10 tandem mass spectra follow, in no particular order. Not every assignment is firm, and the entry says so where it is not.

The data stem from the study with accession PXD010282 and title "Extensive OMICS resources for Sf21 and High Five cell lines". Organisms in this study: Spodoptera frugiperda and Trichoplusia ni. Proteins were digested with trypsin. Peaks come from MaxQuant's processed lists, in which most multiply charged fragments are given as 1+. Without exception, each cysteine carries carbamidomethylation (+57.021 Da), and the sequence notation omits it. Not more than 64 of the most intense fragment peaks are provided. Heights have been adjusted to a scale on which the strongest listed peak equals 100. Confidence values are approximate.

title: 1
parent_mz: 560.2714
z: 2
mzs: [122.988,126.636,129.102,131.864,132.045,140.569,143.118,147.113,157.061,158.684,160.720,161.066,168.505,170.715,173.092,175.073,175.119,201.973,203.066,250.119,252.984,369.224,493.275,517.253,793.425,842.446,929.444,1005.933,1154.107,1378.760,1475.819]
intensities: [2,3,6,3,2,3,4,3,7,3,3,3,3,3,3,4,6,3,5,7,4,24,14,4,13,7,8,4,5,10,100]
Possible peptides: not identified

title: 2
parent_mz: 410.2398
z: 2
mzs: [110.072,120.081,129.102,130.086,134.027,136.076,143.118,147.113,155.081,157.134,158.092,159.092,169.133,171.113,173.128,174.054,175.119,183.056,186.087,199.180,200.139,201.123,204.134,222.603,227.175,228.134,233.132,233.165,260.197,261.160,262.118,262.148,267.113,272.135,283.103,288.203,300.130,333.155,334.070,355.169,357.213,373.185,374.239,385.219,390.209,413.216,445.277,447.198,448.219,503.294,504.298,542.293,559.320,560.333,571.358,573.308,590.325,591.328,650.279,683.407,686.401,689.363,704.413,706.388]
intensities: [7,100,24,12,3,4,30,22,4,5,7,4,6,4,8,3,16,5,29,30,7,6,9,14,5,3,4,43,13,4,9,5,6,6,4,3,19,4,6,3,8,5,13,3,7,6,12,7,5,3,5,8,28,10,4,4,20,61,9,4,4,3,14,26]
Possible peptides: no peptide assigned

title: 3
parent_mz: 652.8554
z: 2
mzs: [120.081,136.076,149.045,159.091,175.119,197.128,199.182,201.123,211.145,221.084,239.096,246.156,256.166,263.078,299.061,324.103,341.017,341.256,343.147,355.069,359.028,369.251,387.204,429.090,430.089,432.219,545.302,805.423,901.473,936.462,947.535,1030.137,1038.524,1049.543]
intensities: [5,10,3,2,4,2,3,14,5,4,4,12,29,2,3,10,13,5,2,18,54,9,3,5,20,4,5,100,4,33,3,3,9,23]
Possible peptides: no confident match

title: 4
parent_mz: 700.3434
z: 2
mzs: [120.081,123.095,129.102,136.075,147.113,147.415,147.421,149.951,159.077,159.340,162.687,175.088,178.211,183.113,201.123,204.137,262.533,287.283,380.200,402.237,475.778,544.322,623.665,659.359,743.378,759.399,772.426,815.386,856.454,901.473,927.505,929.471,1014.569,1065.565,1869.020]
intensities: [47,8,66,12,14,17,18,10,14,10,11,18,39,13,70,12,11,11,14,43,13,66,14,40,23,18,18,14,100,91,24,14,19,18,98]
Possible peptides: none found

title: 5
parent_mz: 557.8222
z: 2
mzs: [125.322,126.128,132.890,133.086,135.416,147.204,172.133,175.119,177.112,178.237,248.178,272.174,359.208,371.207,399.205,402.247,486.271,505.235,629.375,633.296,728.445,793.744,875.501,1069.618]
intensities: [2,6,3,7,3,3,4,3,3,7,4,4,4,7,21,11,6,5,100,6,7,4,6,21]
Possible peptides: none found

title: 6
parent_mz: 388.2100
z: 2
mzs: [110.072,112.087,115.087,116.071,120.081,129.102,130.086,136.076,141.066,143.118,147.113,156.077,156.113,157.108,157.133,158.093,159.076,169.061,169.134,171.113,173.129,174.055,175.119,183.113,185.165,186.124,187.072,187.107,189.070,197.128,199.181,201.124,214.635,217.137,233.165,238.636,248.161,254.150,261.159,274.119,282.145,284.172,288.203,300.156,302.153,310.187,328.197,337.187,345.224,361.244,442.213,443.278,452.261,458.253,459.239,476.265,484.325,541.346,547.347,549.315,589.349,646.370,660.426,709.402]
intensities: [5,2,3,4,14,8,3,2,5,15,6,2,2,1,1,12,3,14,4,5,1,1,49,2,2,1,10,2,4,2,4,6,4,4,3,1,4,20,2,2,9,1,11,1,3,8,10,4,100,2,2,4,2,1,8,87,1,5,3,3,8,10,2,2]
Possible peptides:
#1 EGIMGLR: high
Mods: none | Molecular formula: C32H58N10O10S
Matched peaks: {"Imm-R-NH3": 112.09, "int GI-CO": 143.12, "y1-H2O": 157.11, "y1-NH3": 158.09, "a2": 159.08, "b2-H2O": 169.06, "int GI": 171.11, "y1": 175.12, "b2": 187.07, "int MG": 189.07, "y4++": 238.64, "b3-H2O": 282.15, "y2": 288.20, "b3": 300.16, "int GIM": 302.15, "y3-NH3": 328.20, "y3": 345.22, "y4-H2O": 458.25, "y4-NH3": 459.24, "y4": 476.27, "y5": 589.35, "y6": 646.37}

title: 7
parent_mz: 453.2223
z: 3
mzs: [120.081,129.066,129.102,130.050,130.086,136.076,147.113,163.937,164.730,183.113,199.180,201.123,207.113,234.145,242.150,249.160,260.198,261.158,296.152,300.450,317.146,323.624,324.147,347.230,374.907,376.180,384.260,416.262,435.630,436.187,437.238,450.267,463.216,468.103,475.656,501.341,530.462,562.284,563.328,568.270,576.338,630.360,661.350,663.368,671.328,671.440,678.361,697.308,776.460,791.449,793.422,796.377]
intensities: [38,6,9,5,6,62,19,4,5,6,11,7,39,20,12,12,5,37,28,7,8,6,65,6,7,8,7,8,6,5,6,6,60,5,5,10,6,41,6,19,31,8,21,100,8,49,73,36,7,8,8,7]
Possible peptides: unknown

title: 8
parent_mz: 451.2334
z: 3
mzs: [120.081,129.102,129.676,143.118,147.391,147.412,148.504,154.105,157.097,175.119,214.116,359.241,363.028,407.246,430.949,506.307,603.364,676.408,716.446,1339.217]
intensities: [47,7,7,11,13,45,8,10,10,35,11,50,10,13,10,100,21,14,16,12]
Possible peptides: not identified

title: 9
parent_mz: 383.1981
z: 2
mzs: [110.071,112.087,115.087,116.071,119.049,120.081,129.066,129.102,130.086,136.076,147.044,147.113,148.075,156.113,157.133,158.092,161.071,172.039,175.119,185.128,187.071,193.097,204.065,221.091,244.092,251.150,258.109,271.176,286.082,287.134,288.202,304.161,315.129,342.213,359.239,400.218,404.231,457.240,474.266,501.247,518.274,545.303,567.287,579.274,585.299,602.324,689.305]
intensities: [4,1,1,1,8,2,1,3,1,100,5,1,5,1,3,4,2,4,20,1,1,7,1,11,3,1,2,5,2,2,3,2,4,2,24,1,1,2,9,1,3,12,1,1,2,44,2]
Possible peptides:
#1 YGADALR: high
Mods: none | Molecular formula: C33H52N10O11
Matched peaks: {"Imm-R-NH3": 112.09, "int GA": 129.07, "Imm-Y": 136.08, "int AL-CO": 157.13, "y1-NH3": 158.09, "y1": 175.12, "int AL": 185.13, "int AD": 187.07, "a2": 193.10, "b2": 221.09, "int GAD": 244.09, "int ADA": 258.11, "y2-NH3": 271.18, "y2": 288.20, "int GADA": 315.13, "y3-NH3": 342.21, "y3": 359.24, "y4-NH3": 457.24, "y4": 474.27, "y5": 545.30, "y6-NH3": 585.30, "y6": 602.32}

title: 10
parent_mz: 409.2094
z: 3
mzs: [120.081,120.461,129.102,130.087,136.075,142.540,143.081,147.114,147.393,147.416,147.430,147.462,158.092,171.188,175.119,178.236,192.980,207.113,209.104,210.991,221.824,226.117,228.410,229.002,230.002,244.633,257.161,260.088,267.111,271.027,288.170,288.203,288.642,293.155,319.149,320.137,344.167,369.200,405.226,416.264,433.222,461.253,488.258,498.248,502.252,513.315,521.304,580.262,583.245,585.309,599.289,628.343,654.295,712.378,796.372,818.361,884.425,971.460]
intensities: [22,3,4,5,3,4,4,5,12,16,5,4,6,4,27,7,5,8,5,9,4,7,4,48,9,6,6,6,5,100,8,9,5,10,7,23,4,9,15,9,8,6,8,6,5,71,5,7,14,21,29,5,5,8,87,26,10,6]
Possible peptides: not identified